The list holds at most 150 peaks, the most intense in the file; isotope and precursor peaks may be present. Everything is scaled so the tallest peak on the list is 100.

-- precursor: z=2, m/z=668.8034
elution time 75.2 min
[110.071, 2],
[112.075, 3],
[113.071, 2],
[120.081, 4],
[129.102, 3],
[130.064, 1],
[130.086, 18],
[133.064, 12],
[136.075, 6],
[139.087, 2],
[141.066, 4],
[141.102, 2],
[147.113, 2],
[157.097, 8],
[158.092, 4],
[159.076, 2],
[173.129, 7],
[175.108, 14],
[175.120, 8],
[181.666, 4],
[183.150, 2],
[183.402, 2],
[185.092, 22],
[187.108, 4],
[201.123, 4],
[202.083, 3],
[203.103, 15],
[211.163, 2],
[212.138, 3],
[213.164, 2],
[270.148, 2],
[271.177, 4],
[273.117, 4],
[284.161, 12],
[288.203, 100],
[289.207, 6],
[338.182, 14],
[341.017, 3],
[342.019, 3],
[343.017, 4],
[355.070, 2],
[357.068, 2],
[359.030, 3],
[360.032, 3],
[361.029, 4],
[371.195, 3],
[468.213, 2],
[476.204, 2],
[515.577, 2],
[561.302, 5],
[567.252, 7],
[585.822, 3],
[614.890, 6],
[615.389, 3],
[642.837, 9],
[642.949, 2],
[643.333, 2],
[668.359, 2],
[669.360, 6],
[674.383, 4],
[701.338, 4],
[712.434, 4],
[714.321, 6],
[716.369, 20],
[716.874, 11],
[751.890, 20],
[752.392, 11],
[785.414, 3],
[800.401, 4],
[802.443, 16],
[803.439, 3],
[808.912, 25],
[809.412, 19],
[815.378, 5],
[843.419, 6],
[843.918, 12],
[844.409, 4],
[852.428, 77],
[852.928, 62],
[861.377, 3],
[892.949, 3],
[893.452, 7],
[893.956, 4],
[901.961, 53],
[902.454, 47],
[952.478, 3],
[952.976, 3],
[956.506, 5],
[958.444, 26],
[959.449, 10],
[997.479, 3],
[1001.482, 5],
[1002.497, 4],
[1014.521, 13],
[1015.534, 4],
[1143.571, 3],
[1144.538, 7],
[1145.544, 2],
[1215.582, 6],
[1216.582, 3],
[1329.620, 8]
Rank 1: YSQPFFGGDYR
Conf.: fairly high
Alternatives: none
Calculated monoisotopic mass: 1335.5884 Da; Explained intensity: 9%; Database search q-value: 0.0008; Species: Mycobacterium tuberculosis; Precursor neutral mass: 1335.592 Da
Peak annotations: imm(F) (120.08), imm(Y) (136.08), y1-NH3 (158.09), y1 (175.12), y2 (338.18), y5 (567.25), y6 (714.32), y8 (958.44), y8 M+1 (959.45)
Looks chimeric with: TTVSNAFNRPDQLSADLR [z=3] - b2 (203.10), y2 (288.20), y5 (561.30), y6 (674.38), y7 (802.44), y9 (1014.52)

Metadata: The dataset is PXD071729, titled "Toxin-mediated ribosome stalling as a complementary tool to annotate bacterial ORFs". Material from Mycobacterium tuberculosis H37Rv was analysed. Digest: trypsin. Mass spectrometer used: Orbitrap Eclipse.